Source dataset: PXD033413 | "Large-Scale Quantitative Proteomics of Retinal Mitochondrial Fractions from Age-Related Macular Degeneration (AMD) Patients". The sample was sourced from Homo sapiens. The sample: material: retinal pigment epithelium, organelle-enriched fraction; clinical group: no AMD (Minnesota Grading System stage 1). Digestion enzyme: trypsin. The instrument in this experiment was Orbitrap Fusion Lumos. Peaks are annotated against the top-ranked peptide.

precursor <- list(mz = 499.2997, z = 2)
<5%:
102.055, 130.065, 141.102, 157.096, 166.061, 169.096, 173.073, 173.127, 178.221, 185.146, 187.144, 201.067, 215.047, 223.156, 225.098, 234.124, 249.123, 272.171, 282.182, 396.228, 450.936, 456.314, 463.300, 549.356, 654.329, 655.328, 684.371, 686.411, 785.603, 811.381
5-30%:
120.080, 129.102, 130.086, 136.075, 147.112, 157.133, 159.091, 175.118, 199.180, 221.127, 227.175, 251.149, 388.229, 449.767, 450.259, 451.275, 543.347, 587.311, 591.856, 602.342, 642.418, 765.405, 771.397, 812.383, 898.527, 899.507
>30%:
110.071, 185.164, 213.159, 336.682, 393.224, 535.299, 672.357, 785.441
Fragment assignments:
175.12 → y1 +R
388.23 → y3 +NV
535.30 → y4 +F
672.36 → y5 +H
336.68 → y5^2+
785.44 → y6 +I
393.22 → y6^2+
898.53 → y7 +L
449.77 → y7^2+
213.16 → b2 +VL
463.30 → b4 +IH
655.33 → y5-NH3
185.16 → a2
199.18 → internal-LI-CO
223.16 → internal-IH-CO
227.18 → internal-LI
251.15 → internal-IH
110.07 → immonium H
120.08 → immonium F
Proposed peptide: VLIHFNVR - confident
Theoretical neutral mass: 996.5869 Da | Error: -2.0 ppm | Share of listed intensity explained: 71% | Bond coverage: 6 of 7 | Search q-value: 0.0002 | Source protein: Pleckstrin homology domain-containing family B member 1 (PLEKHB1, Q9UF11) | Residues: 66-73 | Taxon: Homo sapiens | Neutral mass: 996.585 Da | Order not fixed by the main ion series: N6-V7